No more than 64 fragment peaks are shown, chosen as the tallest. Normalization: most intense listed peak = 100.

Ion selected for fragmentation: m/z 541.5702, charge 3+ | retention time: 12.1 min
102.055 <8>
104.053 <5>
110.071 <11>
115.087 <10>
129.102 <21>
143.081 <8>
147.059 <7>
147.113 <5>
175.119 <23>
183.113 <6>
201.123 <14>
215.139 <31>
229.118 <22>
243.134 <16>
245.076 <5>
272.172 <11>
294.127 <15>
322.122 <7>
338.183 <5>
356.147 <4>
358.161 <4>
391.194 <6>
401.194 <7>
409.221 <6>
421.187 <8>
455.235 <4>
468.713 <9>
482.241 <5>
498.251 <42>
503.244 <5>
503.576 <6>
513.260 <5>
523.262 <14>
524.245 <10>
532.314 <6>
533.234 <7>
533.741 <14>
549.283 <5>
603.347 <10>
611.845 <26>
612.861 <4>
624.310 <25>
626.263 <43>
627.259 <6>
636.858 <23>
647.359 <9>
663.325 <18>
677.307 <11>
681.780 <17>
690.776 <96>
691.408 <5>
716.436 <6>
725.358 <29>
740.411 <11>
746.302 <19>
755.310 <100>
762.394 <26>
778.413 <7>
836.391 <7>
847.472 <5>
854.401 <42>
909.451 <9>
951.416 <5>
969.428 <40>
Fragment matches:
y1 +R: 175.119
y3 +SE: 391.194
y7++: 468.713
y8++ +E: 533.234
y10++ +GE: 626.263
y12++ +EE: 755.310
b2 +IE: 243.134
y11-H2O++: 681.780
y12-H2O++: 746.302
a2: 215.139
E immonium: 102.055
M immonium: 104.053
Proposed sequence: IEEGEEMREESER
Confidence: 0.99
Calculated monoisotopic mass: 1621.6890 Da
Precursor error: -0.1 ppm
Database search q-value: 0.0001
Precursor neutral mass: 1621.689 Da
Likely also present: KKSDYGVMLAEKQK/3 at m/z 542.29, with y1 147.113, y5 603.347, b7 778.413, y7 847.472, b8 909.451

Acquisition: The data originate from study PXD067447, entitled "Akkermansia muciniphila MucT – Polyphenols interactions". Taxon: Akkermansia muciniphila ATCC BAA-835. Proteins were cut into peptides with trypsin. How were the spectra acquired? On Orbitrap Exploris 480, using HCD.